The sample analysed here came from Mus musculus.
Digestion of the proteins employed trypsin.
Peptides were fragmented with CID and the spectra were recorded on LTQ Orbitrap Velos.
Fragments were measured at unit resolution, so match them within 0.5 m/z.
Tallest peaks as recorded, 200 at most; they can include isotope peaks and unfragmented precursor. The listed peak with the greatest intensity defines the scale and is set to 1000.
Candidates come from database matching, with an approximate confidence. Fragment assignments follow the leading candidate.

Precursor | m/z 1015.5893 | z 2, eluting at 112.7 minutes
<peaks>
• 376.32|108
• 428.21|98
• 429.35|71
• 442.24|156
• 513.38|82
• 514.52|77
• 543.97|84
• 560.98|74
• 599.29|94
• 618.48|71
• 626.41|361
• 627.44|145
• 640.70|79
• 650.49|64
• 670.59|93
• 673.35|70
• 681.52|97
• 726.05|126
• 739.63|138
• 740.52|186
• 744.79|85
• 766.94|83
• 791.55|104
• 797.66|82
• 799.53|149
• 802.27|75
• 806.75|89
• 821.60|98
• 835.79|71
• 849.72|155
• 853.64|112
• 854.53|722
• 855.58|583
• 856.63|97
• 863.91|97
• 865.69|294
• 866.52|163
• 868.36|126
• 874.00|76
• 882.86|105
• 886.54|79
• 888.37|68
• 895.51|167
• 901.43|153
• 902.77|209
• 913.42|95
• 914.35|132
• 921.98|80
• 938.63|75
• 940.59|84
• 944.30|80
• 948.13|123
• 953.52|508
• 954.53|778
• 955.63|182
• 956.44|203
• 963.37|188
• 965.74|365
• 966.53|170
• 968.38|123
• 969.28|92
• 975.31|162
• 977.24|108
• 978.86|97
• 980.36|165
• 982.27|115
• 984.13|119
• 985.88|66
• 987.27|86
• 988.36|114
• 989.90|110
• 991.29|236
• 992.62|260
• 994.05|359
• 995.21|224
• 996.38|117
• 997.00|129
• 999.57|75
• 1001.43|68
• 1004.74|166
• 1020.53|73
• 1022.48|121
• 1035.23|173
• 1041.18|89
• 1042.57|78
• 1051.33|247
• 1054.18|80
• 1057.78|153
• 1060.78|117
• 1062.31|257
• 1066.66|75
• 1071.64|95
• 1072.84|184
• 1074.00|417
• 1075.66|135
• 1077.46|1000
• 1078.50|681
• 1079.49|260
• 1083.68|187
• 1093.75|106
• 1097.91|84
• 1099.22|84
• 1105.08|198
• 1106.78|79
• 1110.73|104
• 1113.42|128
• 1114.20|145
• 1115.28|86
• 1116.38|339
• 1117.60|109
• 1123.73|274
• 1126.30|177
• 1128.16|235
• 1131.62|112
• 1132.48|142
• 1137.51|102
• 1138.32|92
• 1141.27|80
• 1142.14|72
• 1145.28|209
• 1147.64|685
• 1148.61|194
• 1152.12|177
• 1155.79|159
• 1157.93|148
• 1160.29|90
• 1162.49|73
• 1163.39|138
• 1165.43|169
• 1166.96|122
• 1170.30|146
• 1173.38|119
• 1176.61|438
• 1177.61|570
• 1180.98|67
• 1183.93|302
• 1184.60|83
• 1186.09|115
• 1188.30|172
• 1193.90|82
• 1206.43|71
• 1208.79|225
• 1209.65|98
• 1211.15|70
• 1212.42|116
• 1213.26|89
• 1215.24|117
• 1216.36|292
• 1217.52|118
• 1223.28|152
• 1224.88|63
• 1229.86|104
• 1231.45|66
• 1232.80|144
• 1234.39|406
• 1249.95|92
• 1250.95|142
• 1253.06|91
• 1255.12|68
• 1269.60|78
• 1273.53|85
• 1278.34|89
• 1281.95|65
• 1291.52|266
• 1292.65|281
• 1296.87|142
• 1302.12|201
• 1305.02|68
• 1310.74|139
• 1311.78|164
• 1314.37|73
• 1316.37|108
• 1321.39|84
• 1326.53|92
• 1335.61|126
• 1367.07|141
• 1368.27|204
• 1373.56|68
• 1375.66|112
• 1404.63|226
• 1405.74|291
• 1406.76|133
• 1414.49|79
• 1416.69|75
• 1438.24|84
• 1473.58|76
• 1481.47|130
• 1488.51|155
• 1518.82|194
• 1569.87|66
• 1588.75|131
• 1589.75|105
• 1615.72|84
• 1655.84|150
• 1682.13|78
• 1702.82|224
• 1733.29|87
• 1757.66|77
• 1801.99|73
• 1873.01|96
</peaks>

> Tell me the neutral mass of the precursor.
First m/z − 1.00728, then × 2: 2029.164 Da.

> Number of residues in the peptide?
Residues: 14.

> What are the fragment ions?
y7 1077.46
b6 854.53
b9-H2O 1147.64
y7 13C 1078.50
b7 953.52
y8 1176.61
b4 626.41
y9 1291.52
y10 1404.63
b9-H2O 13C 1148.61
y6 980.36
b2 442.24
b4 13C 627.44
b5 739.63
y12 1588.75
y1 376.32
y12 13C 1589.75
b3 513.38

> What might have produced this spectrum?
  (tmt)-VLALLDVPDMTQEK(tmt): 99%

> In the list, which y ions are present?
y1, y6, y7, y8, y9, y10 and y12.

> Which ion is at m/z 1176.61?
The identity of the m/z 1176.61 peak is y8: the last 8 residues (VPDMTQEK), charge 1+.

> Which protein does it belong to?
Golgi-resident adenosine 3',5'-bisphosphate 3'-phosphatase (Bpnt2, Q80V26), residues 271 to 284.